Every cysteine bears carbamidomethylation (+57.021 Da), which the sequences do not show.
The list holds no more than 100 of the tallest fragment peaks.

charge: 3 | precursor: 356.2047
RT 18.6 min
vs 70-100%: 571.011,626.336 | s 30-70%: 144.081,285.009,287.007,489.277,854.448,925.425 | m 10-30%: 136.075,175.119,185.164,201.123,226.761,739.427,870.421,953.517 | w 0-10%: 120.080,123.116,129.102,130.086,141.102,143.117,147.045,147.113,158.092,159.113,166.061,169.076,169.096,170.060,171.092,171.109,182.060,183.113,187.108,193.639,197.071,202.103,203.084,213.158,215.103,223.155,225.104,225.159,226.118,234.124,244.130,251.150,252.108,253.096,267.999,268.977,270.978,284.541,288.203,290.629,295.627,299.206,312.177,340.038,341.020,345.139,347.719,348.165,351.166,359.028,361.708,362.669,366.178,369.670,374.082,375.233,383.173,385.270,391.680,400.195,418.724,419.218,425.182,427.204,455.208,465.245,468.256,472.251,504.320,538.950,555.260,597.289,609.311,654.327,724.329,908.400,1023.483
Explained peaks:
175.119  y1 +R
288.203  y2 +L
375.233  y3 +S
489.277  y4 +N
626.336  y5 +H
739.427  y6 +L
854.448  y7 +D
953.517  y8 +V
213.158  b2 +IV
158.092  y1-NH3
472.251  y4-NH3
609.311  y5-NH3
418.724  y7-H2O 2+
419.218  y7-NH3 2+
468.256  y8-H2O 2+
185.164  a2
366.178  internal DLH
465.245  internal VDLH
Interpretation: IVDLHNSLR (very strong)
Modifications: none
Calculated monoisotopic mass: 1065.5931 Da
Precursor mass error: -0.8 ppm
Cleavages seen: 8 of 8
Neutral mass: 1065.592 Da
Specificity: one end was not made by the enzyme
Residues the ladder does not order: none

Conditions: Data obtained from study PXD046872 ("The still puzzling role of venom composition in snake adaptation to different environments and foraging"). Sample details: material: venom (pooled per species); extract: in-solution tryptic digest (FASP); setting: wild-caught, Amazon rainforest. The sample was digested using trypsin. Run on Orbitrap Exploris 480.